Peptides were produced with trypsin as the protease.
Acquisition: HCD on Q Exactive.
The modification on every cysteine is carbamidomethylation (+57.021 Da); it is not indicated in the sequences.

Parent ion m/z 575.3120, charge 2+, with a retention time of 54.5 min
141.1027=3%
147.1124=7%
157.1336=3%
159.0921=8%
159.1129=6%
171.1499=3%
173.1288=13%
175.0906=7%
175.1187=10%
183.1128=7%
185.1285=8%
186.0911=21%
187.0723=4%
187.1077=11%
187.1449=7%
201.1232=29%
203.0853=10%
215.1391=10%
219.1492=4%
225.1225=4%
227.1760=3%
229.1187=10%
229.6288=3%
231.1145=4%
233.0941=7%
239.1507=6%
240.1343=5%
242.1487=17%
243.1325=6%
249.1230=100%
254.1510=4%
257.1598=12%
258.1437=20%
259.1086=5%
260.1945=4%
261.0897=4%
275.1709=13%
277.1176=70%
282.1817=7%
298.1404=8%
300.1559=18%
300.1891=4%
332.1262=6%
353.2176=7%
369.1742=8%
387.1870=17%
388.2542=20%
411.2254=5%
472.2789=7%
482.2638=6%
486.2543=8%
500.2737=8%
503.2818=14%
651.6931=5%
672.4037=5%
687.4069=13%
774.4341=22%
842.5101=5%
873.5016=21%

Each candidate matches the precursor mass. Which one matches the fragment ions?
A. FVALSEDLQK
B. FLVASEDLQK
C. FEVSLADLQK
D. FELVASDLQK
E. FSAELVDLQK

Select C (FEVSLADLQK). b and y ions matched: 4 for A, 4 for B, 8 for C, 6 for D and 4 for E.

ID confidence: high, 99%
Identified fragments: 147.1124 y1 | 157.1336 internal-LA-CO | 159.1129 internal-VS-CO | 173.1288 internal-SL-CO | 183.1128 internal-SL-H2O | 185.1285 internal-LA | 187.0723 internal-AD | 187.1077 internal-VS | 201.1232 internal-SL | 229.1187 internal-EV | 242.1487 internal-LQ | 249.1230 a2 | 257.1598 y2-H2O | 258.1437 y2-NH3 | 259.1086 b2-H2O | 275.1709 y2 | 277.1176 b2 | 282.1817 internal-VSL-H2O | 300.1559 internal-LAD | 300.1891 internal-VSL | 387.1870 internal-SLAD | 388.2542 y3 | 486.2543 y4-NH3 | 503.2818 y4 | 687.4069 y6 | 774.4341 y7 | 873.5016 y8